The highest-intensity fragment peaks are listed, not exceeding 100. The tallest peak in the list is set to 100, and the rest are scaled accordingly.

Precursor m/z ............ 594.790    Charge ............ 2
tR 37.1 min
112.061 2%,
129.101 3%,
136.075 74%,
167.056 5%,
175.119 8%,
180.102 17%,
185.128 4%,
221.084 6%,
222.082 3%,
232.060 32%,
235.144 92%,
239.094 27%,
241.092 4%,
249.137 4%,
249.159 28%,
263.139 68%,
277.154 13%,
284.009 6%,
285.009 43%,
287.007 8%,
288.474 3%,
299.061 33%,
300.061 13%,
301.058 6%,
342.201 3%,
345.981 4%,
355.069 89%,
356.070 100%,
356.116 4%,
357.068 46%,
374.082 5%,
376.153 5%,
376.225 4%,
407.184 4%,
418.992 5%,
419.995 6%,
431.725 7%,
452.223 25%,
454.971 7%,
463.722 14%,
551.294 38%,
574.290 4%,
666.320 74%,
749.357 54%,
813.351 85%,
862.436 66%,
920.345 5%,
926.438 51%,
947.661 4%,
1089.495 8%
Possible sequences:
- VYIM[Oxidation]DVYNR (prob. 0.99)
Elemental formula: C53H81N13O16S | Monoisotopic mass: 1187.5645 Da | Backbone bonds with an ion: 7 of 8 | Protein match: Histone deacetylase 11 (HDAC11, Q96DB2) | Protein positions: 198-206 | Species: Homo sapiens | Residues whose order the peaks leave open: Y7-N8
Peak assignments: 136.075 = Imm-Y, 175.119 = y1, 235.144 = a2, 249.159 = internal YI-CO, 263.139 = b2, 277.154 = internal YI, 376.153 = internal IM[Oxidation]D, 376.225 = b3, 407.184 = y6++, 431.725 = y7-CH4SO++, 452.223 = y3, 463.722 = y7++, 551.294 = y4, 574.290 = b5-CH4SO, 666.320 = y5, 749.357 = y6-CH4SO, 813.351 = y6, 862.436 = y7-CH4SO, 926.438 = y7, 1089.495 = y8

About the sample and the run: The sample under study is from Homo sapiens. The sample was digested using trypsin. The peptide ions were fragmented by HCD.